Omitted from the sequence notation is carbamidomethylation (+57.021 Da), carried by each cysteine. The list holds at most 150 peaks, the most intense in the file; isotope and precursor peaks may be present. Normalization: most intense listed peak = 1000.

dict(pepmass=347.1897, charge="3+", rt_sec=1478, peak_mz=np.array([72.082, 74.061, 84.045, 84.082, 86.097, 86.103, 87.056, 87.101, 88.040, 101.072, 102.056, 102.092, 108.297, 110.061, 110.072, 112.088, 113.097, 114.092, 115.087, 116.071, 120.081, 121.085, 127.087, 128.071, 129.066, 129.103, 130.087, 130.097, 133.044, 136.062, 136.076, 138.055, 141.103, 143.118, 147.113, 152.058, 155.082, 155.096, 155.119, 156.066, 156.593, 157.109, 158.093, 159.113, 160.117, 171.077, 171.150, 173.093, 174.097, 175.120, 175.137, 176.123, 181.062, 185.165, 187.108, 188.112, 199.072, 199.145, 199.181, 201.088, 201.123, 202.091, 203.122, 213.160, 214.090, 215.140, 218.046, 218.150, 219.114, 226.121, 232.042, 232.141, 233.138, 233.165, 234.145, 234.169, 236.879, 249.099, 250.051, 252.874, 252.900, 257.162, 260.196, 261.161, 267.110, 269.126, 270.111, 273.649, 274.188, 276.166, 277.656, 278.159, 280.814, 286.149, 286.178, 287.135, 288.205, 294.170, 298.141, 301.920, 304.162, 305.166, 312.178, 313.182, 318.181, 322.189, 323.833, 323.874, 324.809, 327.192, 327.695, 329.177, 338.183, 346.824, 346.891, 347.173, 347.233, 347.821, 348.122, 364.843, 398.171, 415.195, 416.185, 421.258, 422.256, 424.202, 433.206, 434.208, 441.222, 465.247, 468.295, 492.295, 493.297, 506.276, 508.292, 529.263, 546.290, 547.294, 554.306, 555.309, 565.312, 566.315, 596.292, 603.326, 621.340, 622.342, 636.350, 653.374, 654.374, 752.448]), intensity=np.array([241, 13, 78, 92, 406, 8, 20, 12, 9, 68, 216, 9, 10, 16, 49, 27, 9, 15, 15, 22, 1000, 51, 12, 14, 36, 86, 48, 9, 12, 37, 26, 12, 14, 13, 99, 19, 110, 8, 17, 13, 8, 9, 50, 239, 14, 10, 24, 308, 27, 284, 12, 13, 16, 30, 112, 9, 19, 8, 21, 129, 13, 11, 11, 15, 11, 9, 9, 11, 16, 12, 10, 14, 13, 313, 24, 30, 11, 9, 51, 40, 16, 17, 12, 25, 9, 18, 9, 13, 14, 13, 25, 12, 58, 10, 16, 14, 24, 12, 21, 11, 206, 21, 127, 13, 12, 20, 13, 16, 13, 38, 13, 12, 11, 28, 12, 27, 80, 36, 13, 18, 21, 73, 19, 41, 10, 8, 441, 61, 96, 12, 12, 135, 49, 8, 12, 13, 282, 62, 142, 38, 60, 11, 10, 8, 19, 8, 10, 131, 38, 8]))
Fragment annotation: 86.10 -> immonium L/I, 173.09 -> a2, 175.12 -> y1, 72.08 -> immonium V, 102.06 -> immonium E, 554.31 -> y4, 653.37 -> y5, 201.09 -> b2, 312.18 -> y2, 441.22 -> y3, 84.05 -> immonium E-H2O, 158.09 -> y1-NH3, 110.07 -> immonium H, 654.37 -> y5 isotope, 555.31 -> y4 isotope, 327.19 -> y5^2+, 112.09 -> immonium R-NH3, 174.10 -> a2 isotope, 277.66 -> y4^2+, 286.18 -> int. SVV, 176.12 -> y1 isotope, 327.70 -> y5^2+ isotope, 313.18 -> y2 isotope, 87.10 -> immonium L/I isotope, 278.16 -> y4^2+ isotope, 294.17 -> y2-H2O, 202.09 -> b2 isotope, 636.35 -> y5-NH3, 270.11 -> b3-H2O, 157.11 -> y1-H2O, 752.45 -> y6, 156.59 -> y2^2+
Call: AESVVLEHR
Est. probability: 99%
Molecular formula: C44H74N14O15
Precursor error: +1.4 ppm
From protein: Chitinase domain-containing protein 1 (CHID1, Q9BWS9)
Organism: Homo sapiens
Measured neutral mass: 1038.547 Da
Order not fixed by the main ion series: A1-E2

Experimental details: The material is from Homo sapiens. Recorded for this sample: time: 3 h; method: label-free. Digestion was done with trypsin. Tandem mass spectra were obtained by HCD.